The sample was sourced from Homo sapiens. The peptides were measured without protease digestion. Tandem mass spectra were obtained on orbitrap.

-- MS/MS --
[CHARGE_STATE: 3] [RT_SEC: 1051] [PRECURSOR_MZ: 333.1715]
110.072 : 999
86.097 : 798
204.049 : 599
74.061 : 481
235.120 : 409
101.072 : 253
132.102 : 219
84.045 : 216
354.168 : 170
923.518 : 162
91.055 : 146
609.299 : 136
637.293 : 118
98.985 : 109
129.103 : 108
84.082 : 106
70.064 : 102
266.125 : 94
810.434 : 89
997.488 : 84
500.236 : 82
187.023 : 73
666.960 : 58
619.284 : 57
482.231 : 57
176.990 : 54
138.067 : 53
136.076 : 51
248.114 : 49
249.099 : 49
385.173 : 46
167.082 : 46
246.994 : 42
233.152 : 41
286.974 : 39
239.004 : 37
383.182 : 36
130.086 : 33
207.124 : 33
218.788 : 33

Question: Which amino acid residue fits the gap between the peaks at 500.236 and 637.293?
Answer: Between the peaks lies a gap of 137.057, matching histidine (H), for which the residue mass is 137.059.

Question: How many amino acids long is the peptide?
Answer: The peptide is 8 residues long.

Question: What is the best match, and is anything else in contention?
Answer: HPHQHQTL (very high, 99%)

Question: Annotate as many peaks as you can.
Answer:
ion	m/z
P immonium	70.06
T immonium	74.06
Q-NH3 immonium	84.05
L/I immonium	86.10
Q immonium	101.07
H immonium	110.07
y1	132.10
a2	207.12
y2	233.15
b2	235.12
HQ internal	266.13
b3-H2O	354.17
b6²⁺	383.18
b4-H2O	482.23
b4	500.24
y5-NH3	609.30
b5-H2O	619.28
b5	637.29

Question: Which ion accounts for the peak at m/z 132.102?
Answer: m/z 132.102 is assigned as y1, that is, the last residue (L), charge 1+.

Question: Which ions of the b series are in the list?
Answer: b2, b4, b5 and b6.